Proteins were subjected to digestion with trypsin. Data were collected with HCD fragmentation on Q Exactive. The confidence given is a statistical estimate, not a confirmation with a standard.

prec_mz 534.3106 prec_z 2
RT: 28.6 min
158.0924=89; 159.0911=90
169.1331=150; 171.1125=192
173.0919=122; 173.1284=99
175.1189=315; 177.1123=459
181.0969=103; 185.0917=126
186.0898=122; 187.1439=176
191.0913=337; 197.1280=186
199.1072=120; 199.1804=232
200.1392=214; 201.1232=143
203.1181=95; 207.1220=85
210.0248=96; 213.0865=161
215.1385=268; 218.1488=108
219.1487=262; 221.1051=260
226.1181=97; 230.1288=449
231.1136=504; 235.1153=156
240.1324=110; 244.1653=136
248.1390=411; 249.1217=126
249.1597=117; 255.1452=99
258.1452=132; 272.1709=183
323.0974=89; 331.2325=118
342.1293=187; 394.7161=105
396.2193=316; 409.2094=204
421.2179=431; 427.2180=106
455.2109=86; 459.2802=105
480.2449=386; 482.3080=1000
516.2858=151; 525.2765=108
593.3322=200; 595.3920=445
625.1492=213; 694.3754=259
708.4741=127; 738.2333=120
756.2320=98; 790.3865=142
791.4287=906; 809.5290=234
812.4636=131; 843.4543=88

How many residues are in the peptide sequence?
9 residues in total.

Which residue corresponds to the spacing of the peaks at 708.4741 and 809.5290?
The interval measures 101.0549 and matches threonine (T), residue mass 101.0477.

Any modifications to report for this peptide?
Modifications to report: none.

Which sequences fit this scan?
EETILPLPR (confidence 99%)

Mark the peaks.
482.3080 = y4; 595.3920 = y5; 175.1189 = y1; 809.5290 = y7; 342.1293 = b3-H2O; 272.1709 = y2; 708.4741 = y6; 255.1452 = y2-NH3; 158.0924 = y1-NH3; 455.2109 = b4-H2O
Probable second peptide in the scan: QFPTIGFEK (2+, m/z 533.78): 480.2449 = y4; 593.3322 = y5; 694.3754 = y6; 791.4287 = y7